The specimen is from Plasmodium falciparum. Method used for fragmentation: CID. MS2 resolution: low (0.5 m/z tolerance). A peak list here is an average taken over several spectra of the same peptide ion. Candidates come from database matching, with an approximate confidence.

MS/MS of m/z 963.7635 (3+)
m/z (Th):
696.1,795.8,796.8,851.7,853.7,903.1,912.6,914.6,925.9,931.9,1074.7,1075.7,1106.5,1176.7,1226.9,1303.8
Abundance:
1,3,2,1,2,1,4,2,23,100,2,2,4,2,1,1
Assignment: S(+79.97)DHEMYDNIDAGASQTYPVQAGAIKK (confidence 30%); SDHEMY(+79.97)DNIDAGASQTYPVQAGAIKK (confidence 15%); SDHEMYDNIDAGAS(+79.97)QTYPVQAGAIKK (confidence 10%)
Labelled peaks (best match):
* 795.8 = y16++